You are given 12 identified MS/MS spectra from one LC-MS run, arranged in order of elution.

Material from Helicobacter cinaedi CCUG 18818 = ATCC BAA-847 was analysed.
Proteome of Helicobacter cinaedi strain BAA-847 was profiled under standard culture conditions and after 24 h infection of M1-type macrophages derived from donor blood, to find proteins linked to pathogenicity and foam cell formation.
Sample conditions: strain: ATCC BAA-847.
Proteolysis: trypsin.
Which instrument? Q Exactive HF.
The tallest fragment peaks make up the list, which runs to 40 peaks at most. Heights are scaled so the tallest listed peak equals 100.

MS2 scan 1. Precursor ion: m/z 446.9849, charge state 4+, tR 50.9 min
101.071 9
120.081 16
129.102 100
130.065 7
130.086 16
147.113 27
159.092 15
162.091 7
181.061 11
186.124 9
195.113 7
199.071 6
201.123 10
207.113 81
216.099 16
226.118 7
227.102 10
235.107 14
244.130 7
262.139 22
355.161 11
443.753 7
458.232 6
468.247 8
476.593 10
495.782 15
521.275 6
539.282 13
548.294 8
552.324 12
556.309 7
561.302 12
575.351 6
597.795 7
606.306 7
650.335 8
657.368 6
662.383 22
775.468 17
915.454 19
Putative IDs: {"EDLKAQGKPEQIWDK": "90%"}
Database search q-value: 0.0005; Protein's organism: Helicobacter cinaedi; Neutral mass: 1783.910 Da
Fragment assignments: 129.102 -> y1-H2O, 147.113 -> y1, 262.139 -> y2, 915.454 -> y7, 130.086 -> y1-NH3, 216.099 -> y3-NH3^2, 159.092 -> immonium W, 539.282 -> b5-H2O, 561.302 -> y4, 355.161 -> int(PEQ), 476.593 -> y12^3, 101.071 -> immonium Q, 650.335 -> y11^2, 468.247 -> b4-H2O, 244.130 -> y2-H2O, 606.306 -> y10-NH3^2, 458.232 -> y7^2

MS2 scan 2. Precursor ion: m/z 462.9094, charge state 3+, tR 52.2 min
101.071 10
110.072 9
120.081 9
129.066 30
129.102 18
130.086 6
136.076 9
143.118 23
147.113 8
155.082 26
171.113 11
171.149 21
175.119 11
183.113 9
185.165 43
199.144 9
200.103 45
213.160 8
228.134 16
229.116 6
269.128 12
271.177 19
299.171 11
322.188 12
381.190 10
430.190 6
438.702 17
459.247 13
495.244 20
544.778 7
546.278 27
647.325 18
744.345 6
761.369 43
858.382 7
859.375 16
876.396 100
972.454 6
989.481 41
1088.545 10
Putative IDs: {"AGAVVIDNTSHFR": "99%"}
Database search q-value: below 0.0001; Protein's organism: Helicobacter cinaedi; Neutral mass: 1385.706 Da
Fragment assignments: 876.396 -> y7, 200.103 -> b3, 761.369 -> y6, 185.165 -> int(VI-CO), 989.481 -> y8, 129.066 -> b2, 546.278 -> y4, 143.118 -> int(AV-CO), 171.149 -> int(VV-CO), 495.244 -> y8^2, 271.177 -> a4, 647.325 -> y5, 438.702 -> y7^2, 859.375 -> y7-NH3, 228.134 -> int(GAV), 459.247 -> y3, 322.188 -> y2, 175.119 -> y1, 299.171 -> b4, 171.113 -> int(AV), 101.071 -> a2, 1088.545 -> y9, 381.190 -> y6^2, 199.144 -> int(VV), 120.081 -> immonium F, 110.072 -> immonium H, 213.160 -> int(VI), 544.778 -> y9^2, 858.382 -> y7-H2O, 744.345 -> y6-NH3, 972.454 -> y8-NH3, 430.190 -> y7-NH3^2

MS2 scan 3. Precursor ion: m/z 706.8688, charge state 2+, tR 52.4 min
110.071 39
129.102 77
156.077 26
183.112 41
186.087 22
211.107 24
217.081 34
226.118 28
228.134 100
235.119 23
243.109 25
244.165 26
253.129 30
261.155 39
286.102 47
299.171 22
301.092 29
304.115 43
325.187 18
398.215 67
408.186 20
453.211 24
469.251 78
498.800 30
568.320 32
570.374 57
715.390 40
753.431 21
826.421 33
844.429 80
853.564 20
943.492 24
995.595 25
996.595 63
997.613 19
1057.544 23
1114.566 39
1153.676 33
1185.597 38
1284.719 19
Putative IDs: {"LNAGNVEFVAHNK": "99%"}
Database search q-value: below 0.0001; Protein's organism: Helicobacter cinaedi; Neutral mass: 1411.723 Da
Fragment assignments: 228.134 -> b2, 844.429 -> y7, 469.251 -> y4, 129.102 -> y1-H2O, 398.215 -> y3, 715.390 -> y6, 261.155 -> y2, 1114.566 -> y10, 110.071 -> immonium H, 1185.597 -> y11, 826.421 -> y7-H2O, 568.320 -> y5, 243.109 -> int(NAG), 943.492 -> y8, 211.107 -> b2-NH3, 453.211 -> b5-NH3, 1057.544 -> y9, 186.087 -> int(NA), 299.171 -> b3

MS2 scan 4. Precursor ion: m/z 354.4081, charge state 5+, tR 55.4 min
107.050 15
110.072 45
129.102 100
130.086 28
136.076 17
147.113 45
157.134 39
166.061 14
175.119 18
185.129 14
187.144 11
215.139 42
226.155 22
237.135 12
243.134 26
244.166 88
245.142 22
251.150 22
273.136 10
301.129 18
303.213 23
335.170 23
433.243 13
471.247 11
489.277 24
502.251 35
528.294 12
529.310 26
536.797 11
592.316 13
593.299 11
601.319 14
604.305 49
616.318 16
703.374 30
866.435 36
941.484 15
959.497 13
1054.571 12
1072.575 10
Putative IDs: {"IEVHHIETIKNPLPK": "90%"}
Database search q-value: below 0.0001; Neutral mass: 1767.004 Da
Fragment assignments: 129.102 -> y1-H2O, 244.166 -> y2, 110.072 -> immonium H, 147.113 -> y1, 215.139 -> a2, 130.086 -> y1-NH3, 243.134 -> b2, 226.155 -> y2-H2O, 616.318 -> b5, 941.484 -> b8-H2O, 592.316 -> b10-NH3^2, 959.497 -> b8, 1054.571 -> b9-H2O, 536.797 -> b9^2, 471.247 -> b8-H2O^2, 1072.575 -> b9

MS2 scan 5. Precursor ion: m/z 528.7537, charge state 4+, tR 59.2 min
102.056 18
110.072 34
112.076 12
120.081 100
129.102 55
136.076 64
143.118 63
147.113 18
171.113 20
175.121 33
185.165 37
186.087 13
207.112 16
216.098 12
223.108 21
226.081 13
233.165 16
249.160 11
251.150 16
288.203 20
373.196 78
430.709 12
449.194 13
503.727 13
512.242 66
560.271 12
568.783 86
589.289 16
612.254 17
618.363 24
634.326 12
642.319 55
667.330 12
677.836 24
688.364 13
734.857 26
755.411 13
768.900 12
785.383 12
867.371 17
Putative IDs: {"AVENETNAFIYDNHYRR": "99%"}
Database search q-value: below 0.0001; Protein's organism: Helicobacter cinaedi; Neutral mass: 2110.986 Da
Fragment assignments: 120.081 -> immonium F, 568.783 -> y8^2, 373.196 -> y5^2, 512.242 -> y7^2, 136.076 -> immonium Y, 143.118 -> a2, 642.319 -> y9^2, 110.072 -> immonium H, 175.121 -> y1, 734.857 -> y11^2, 677.836 -> y10^2, 171.113 -> b2, 102.056 -> immonium E, 186.087 -> int(NA), 503.727 -> y7-NH3^2, 430.709 -> y6^2, 216.098 -> int(TN), 785.383 -> y12^2, 560.271 -> y8-NH3^2

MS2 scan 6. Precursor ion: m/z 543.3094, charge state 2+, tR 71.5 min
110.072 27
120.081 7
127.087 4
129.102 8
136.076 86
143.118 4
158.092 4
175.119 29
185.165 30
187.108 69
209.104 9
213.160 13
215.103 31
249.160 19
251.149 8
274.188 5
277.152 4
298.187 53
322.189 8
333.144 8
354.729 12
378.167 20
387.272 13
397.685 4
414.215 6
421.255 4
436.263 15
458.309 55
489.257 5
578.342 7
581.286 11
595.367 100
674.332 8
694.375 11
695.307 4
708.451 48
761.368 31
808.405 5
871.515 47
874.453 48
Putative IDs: {"DVYLHALVR": "99%"}
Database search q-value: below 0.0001; Protein's organism: Helicobacter cinaedi; Neutral mass: 1084.604 Da
Fragment assignments: 595.367 -> y5, 136.076 -> immonium Y, 187.108 -> a2, 458.309 -> y4, 298.187 -> y5^2, 708.451 -> y6, 871.515 -> y7, 215.103 -> b2, 185.165 -> int(LV-CO), 175.119 -> y1, 110.072 -> immonium H, 378.167 -> b3, 249.160 -> int(YL-CO), 436.263 -> y7^2, 387.272 -> y3, 213.160 -> int(LV), 354.729 -> y6^2, 209.104 -> int(HA), 251.149 -> int(LH), 322.189 -> int(LHA), 578.342 -> y5-NH3, 414.215 -> int(YLH), 274.188 -> y2, 421.255 -> int(HALV), 277.152 -> int(YL), 158.092 -> y1-NH3

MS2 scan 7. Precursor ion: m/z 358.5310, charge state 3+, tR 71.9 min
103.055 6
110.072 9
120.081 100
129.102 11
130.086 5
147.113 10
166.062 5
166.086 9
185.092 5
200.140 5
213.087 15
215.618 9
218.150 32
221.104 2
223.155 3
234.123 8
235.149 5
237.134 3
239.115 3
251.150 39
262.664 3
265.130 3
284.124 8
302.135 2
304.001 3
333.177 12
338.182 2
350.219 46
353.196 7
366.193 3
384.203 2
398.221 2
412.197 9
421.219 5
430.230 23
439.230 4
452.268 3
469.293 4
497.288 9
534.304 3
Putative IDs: {"LHVFFPDAK": "99%"}
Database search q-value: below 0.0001; Protein's organism: Helicobacter cinaedi; Neutral mass: 1072.571 Da
Fragment assignments: 120.081 -> immonium F, 350.219 -> b3, 251.150 -> b2, 218.150 -> y2, 430.230 -> y4, 213.087 -> int(PD), 333.177 -> y3, 129.102 -> y1-H2O, 147.113 -> y1, 215.618 -> y4^2, 497.288 -> b4, 110.072 -> immonium H, 284.124 -> int(PDA), 130.086 -> y1-NH3, 185.092 -> int(PD-CO), 200.140 -> y2-H2O, 469.293 -> a4, 237.134 -> int(HV), 223.155 -> a2, 384.203 -> int(HVF)

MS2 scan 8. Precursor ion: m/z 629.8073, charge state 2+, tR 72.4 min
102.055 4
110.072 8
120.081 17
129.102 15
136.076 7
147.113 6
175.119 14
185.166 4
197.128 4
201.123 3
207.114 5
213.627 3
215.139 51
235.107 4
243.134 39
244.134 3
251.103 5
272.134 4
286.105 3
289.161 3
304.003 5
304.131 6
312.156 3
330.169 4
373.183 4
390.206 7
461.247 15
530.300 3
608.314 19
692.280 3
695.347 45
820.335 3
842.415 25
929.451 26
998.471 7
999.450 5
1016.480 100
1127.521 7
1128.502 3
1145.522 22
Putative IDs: {"IESSFSFATNR": "99%"}
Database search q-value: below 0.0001; Protein's organism: Helicobacter cinaedi; Neutral mass: 1257.600 Da
Fragment assignments: 1016.480 -> y9, 215.139 -> a2, 695.347 -> y6, 243.134 -> b2, 929.451 -> y8, 842.415 -> y7, 1145.522 -> y10, 608.314 -> y5, 120.081 -> immonium F, 461.247 -> y4, 175.119 -> y1, 390.206 -> y3, 1127.521 -> y10-H2O, 998.471 -> y9-H2O, 999.450 -> y9-NH3, 207.114 -> int(SF-CO), 330.169 -> b3, 373.183 -> y3-NH3, 102.055 -> immonium E, 272.134 -> y2-NH3, 235.107 -> int(SF), 289.161 -> y2, 1128.502 -> y10-NH3, 312.156 -> b3-H2O

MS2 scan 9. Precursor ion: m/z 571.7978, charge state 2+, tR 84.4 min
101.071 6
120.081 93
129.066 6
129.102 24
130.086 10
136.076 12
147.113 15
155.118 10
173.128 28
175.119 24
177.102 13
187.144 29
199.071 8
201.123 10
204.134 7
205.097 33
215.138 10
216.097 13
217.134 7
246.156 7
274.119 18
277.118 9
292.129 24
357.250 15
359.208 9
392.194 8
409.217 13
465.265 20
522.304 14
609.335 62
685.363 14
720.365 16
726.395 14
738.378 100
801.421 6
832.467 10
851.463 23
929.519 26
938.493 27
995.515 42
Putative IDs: {"FGSIESLYAR": "99%"}
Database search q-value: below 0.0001; Protein's organism: Helicobacter cinaedi; Neutral mass: 1141.581 Da
Fragment assignments: 738.378 -> y6, 120.081 -> immonium F, 609.335 -> y5, 995.515 -> y9, 205.097 -> b2, 173.128 -> int(SI-CO), 938.493 -> y8, 175.119 -> y1, 292.129 -> b3, 851.463 -> y7, 274.119 -> b3-H2O, 720.365 -> y6-H2O, 522.304 -> y4, 409.217 -> y3, 177.102 -> a2, 136.076 -> immonium Y, 201.123 -> int(SI), 392.194 -> y3-NH3, 246.156 -> y2

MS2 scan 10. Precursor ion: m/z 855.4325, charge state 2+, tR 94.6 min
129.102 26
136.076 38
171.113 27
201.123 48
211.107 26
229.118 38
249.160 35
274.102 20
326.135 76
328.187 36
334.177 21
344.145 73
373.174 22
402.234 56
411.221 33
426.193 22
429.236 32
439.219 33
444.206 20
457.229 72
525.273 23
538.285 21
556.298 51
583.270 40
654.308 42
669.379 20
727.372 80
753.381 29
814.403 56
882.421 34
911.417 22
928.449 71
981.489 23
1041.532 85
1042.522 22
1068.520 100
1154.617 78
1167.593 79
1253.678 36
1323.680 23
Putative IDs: {"VASEGVVSVEVASDFSK": "99%"}
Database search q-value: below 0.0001; Protein's organism: Helicobacter cinaedi; Neutral mass: 1708.850 Da
Fragment assignments: 1068.520 -> y10, 1167.593 -> y11, 654.308 -> y6, 583.270 -> y5, 328.187 -> int(VEV), 882.421 -> y8, 753.381 -> y7, 171.113 -> b2, 129.102 -> y1-H2O, 1323.680 -> y13, 981.489 -> y9, 373.174 -> int(SEGV), 426.193 -> b5-H2O, 274.102 -> int(SEG), 444.206 -> b5
Likely also present: EVDIVILNSPNNPTGK [z=2] - 229.118 -> b2, 344.145 -> b3, 402.234 -> y4, 457.229 -> b4, 556.298 -> b5, 669.379 -> b6, 727.372 -> y7, 814.403 -> y8, 928.449 -> y9, 1041.532 -> y10, 1154.617 -> y11, 1253.678 -> y12

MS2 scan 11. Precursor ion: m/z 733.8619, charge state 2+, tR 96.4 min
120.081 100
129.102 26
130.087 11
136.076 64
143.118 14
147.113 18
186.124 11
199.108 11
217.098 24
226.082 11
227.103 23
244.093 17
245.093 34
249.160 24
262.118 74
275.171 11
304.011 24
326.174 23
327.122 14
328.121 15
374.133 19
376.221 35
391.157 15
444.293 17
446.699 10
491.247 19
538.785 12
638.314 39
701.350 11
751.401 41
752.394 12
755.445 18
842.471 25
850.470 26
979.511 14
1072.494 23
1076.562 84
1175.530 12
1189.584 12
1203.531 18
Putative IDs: {"FNEPEVLFDTGAK": "99%"}
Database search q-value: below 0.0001; Protein's organism: Helicobacter cinaedi; Neutral mass: 1465.709 Da
Fragment assignments: 120.081 -> immonium F, 1076.562 -> y10, 262.118 -> b2, 751.401 -> y7, 638.314 -> y6, 376.221 -> y4, 245.093 -> b2-NH3, 850.470 -> y8, 129.102 -> y1-H2O, 326.174 -> int(PEV), 227.103 -> int(EP), 374.133 -> b3-NH3, 491.247 -> y5, 147.113 -> y1, 244.093 -> int(NE), 391.157 -> b3, 979.511 -> y9, 1175.530 -> b10-NH3, 538.785 -> y10^2, 199.108 -> int(EP-CO), 130.087 -> y1-NH3, 701.350 -> int(PEVLFD), 275.171 -> y3, 226.082 -> int(NE-H2O)

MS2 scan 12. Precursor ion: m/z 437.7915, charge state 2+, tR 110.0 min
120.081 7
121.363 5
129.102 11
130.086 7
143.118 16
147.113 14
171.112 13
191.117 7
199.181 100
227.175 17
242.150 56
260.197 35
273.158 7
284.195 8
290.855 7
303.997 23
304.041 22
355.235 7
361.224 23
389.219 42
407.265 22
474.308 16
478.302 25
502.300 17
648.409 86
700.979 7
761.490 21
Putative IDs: {"LLGIAFIK": "99%"}
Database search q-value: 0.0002; Protein's organism: Helicobacter cinaedi; Neutral mass: 873.568 Da
Fragment assignments: 199.181 -> a2, 648.409 -> y6, 242.150 -> int(GIA), 389.219 -> int(GIAF), 260.197 -> y2, 478.302 -> y4, 407.265 -> y3, 761.490 -> y7, 227.175 -> b2, 143.118 -> int(LG-CO), 147.113 -> y1, 171.112 -> int(LG), 129.102 -> y1-H2O, 284.195 -> b3, 120.081 -> immonium F, 130.086 -> y1-NH3, 355.235 -> int(LGIA)